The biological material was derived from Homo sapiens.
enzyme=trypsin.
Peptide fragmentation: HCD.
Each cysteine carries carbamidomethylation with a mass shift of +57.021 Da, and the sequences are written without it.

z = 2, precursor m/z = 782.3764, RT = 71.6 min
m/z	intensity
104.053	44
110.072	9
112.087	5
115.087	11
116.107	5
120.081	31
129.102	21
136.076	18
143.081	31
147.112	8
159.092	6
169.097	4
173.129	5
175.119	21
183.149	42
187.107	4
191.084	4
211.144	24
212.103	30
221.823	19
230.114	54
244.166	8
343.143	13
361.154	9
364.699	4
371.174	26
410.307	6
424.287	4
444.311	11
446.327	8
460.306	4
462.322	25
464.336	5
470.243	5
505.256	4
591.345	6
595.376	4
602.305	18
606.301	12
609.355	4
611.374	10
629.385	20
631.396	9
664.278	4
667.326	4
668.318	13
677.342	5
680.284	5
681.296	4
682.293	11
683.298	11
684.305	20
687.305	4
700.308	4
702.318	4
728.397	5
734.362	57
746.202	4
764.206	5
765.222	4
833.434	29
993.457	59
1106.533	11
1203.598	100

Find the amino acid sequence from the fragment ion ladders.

The precursor sits at m/z 782.3764 with charge 2+, so the neutral mass is 1562.738 Da.

y series, read from the C-terminus, beginning at water plus a proton (19.018):
y1 175.119: +156.101 = R
y 505.256: +330.137 = an unassigned stretch
y 606.301: +101.045 = T
y 677.342: +71.041 = A
y 734.362: +57.020 = G
y 833.434: +99.072 = V
y 993.457: +160.023 = C(+57.02)
y 1106.533: +113.076 = L/I
y 1203.598: +97.065 = P
Final y -> MH+: 360.15 = an unassigned stretch

Reading the b ions from the N-terminus, with a proton (1.007) as the start:
b 143.081: +142.074 = a gap consistent with A + A
b 230.114: +87.033 = S
b 361.154: +131.040 = M

These steps get as far as {142.074}SMPLCVGAT{330.137}R, leaving the gaps open. Mass does not tell L from I, so L stands for either.

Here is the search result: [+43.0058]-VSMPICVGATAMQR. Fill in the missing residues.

142.074 = [+43.0058]-V (calculated 142.074)
330.137 = AMQ (calculated 330.136)
Its calculated mass is 1562.737 Da, and the precursor gives 1562.738.

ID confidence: near certain
Matched peaks: 104.053 = immonium M | 112.087 = immonium R-NH3 | 115.087 = a1+ | 143.081 = b1+ | 175.119 = y1+ | 183.149 = int. PI-CO | 211.144 = int. PI | 212.103 = b2-H2O+ | 230.114 = b2+ | 343.143 = b3-H2O+ | 361.154 = b3+ | 371.174 = int. PIC | 470.243 = int. PICV | 505.256 = y4+ | 602.305 = y11++ | 606.301 = y5+ | 677.342 = y6+ | 734.362 = y7+ | 833.434 = y8+ | 993.457 = y9+ | 1106.533 = y10+ | 1203.598 = y11+